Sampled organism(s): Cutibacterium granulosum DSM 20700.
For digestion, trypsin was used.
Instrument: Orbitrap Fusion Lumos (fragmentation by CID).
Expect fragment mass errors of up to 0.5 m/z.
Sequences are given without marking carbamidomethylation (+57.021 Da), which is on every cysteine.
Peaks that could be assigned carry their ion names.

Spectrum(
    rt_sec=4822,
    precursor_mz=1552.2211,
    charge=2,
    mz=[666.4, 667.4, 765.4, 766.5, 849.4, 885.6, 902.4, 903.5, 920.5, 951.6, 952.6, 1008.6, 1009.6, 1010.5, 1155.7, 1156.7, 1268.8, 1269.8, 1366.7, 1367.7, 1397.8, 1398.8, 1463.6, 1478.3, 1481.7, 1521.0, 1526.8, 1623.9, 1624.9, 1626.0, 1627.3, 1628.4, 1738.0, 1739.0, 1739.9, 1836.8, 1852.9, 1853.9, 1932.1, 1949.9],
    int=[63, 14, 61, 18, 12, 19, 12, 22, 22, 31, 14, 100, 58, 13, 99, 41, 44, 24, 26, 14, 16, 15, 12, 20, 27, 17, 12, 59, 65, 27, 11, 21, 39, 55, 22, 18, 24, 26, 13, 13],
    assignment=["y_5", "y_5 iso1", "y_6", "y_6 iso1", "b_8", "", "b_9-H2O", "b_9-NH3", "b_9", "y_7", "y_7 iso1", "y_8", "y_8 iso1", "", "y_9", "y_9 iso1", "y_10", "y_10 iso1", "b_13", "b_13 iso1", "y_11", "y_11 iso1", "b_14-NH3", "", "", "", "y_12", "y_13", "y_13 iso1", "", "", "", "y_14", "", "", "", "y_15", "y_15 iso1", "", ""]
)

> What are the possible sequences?
SWGSNAVM[+15.9949]APSFDNPEELFGWVNTYLR, confident

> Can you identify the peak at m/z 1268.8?
The peak at m/z 1268.8 comes from y_10, that is, the last 10 residues (LFGWVNTYLR), charge 1+.